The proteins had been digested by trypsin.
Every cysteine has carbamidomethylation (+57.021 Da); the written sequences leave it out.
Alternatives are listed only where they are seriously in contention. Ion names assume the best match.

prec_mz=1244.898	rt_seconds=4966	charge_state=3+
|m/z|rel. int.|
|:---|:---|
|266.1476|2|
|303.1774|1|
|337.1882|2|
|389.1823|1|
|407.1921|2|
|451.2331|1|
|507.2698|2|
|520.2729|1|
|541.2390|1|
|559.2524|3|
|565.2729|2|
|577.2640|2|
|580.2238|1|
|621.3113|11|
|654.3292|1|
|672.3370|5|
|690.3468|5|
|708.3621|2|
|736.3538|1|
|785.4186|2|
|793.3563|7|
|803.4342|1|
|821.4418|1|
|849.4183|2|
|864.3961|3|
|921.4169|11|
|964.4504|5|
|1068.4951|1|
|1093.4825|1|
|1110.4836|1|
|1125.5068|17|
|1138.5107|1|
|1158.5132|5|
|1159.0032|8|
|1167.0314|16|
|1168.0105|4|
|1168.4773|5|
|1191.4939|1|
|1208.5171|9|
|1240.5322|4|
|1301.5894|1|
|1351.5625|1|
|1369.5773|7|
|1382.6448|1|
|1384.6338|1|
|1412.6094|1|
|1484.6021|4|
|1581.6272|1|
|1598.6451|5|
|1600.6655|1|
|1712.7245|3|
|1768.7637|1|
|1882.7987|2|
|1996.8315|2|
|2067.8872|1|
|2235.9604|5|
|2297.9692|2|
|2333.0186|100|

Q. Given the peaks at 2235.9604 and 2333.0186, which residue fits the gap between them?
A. Spacing 97.0582 -> proline (P), residue mass 97.0528.

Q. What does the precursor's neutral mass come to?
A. 3731.672 Da, obtained as 3 × (m/z − 1.00728).

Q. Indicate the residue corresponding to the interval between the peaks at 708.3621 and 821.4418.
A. The gap is 113.0797, which matches leucine or isoleucine (L/I), residue mass 113.0841.

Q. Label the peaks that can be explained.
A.
| m/z | ion |
|---|---|
| 303.1774 | y2 +QR |
| 507.2698 | y4 +GF |
| 621.3113 | y5 +N |
| 793.3563 | y7 +GD |
| 864.3961 | y8 +A |
| 921.4169 | y9 +G |
| 1068.4951 | y10 +F |
| 1125.5068 | y11 +G |
| 1240.5322 | y12 +D |
| 1369.5773 | y13 +E |
| 1484.6021 | y14 +D |
| 1598.6451 | y15 +N |
| 1768.7637 | y17 +GL |
| 1882.7987 | y18 +N |
| 1996.8315 | y19 +N |
| 2067.8872 | y20 +A |
| 2235.9604 | y22 +PA |
| 2333.0186 | y23 +P |
| 407.1921 | b4 |
| 708.3621 | b7 +STI |
| 821.4418 | b8 +I |
| 1301.5894 | b12 |
| 1351.5625 | y13-18 |
| 1581.6272 | y15-17 |
| 389.1823 | b4-18 |
| 577.2640 | b6-18 |
| 690.3468 | b7-18 |
| 803.4342 | b8-18 |
| 1382.6448 | b13-18 |
| 266.1476 | int(PPA) |
| 337.1882 | int(PPAA) |
| 451.2331 | int(PPAAN) |
| 565.2729 | int(PPAANN) |

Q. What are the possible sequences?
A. STFASTIISDDYVPPAANNGLNDEDGFGAGDNGFQR
Est. probability: 0.99
Other possibilities: -

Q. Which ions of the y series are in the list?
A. y2, y4, y5, y7, y8, y9, y10, y11, y12, y13, y14, y15, y17, y18, y19, y20, y22 and y23.

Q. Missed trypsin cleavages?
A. No.

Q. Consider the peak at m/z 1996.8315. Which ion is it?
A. m/z 1996.8315 represents y19, namely the last 19 residues (NNGLNDEDGFGAGDNGFQR), charge 1+.